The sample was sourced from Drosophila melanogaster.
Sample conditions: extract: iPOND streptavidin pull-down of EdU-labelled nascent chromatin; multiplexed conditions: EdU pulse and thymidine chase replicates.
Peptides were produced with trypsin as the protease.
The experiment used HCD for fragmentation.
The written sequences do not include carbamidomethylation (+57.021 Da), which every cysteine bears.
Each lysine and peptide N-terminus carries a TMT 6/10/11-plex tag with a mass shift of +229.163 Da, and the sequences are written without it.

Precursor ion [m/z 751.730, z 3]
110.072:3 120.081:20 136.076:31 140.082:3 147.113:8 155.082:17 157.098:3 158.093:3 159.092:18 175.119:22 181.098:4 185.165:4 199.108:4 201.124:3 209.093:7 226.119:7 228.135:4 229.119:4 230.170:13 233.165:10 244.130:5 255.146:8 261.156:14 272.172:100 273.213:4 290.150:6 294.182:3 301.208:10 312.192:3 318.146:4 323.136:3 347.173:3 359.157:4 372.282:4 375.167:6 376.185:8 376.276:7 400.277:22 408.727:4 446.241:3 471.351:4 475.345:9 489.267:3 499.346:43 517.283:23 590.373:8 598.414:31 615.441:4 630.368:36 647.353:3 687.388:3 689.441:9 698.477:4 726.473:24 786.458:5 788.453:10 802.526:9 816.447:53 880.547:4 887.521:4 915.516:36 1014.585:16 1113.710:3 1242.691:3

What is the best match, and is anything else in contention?
  AVVVQPGYGVEYDFIDPR (prob. 0.99)

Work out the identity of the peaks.
175.12 y1, 272.17 y2, 647.35 y5, 301.21 b1, 400.28 b2, 499.35 b3, 598.41 b4, 726.47 b5, 880.55 b7, 158.09 y1-17, 255.15 y2-17, 273.21 a1, 372.28 a2, 471.35 a3, 698.48 a5, 155.08 int(PG), 157.10 int(GV), 201.12 int(VE-28), 226.12 int(QP), 228.14 int(VQ), 229.12 int(VE), 318.15 int(PGY), 375.17 int(PGYG), 376.19 int(DFI), 120.08 imm F, 136.08 imm Y, 230.17 whole tag

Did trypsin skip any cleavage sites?
The peptide contains none.

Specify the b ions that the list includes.
b1, b2, b3, b4, b5 and b7.

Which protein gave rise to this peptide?
GH24245p (Dmel\CG4610, Q9W245), residues 363 to 380.